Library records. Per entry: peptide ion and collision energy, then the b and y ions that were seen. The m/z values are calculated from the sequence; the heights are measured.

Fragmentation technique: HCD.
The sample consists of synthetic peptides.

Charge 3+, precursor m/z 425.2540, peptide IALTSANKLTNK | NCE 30
131.081 2 y2²⁺
147.113 22 y1
185.128 79 b2
261.156 15 y2
359.216 5 y6²⁺
362.203 19 y3
394.735 7 y7²⁺
438.251 33 y8²⁺
475.287 21 y4
488.775 100 y9²⁺
545.317 63 y10²⁺
580.835 76 y11²⁺
603.382 12 y5
717.425 26 y6
788.462 26 y7
799.467 6 b8
875.495 54 y8
976.542 43 y9

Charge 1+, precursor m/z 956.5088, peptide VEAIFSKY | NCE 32
229.118 38 b2
300.155 100 b3
310.176 21 y2
397.208 21 y3
413.239 23 b4
544.277 27 y4
560.308 5 b5
647.340 3 b6
657.361 6 y5
728.398 5 y6
775.435 1 b7
857.440 2 y7

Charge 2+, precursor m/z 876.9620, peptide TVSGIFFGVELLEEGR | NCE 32
175.119 16 y1
201.123 32 b2
232.140 9 y2
288.155 4 b3
345.177 14 b4
361.183 13 y3
458.261 7 b5
490.226 13 y4
603.310 12 y5
716.394 18 y6
845.436 33 y7
944.505 15 y8
1001.526 87 y9
1148.595 73 y10
1295.663 100 y11
1408.747 11 y12
1465.769 9 y13
1552.801 25 y14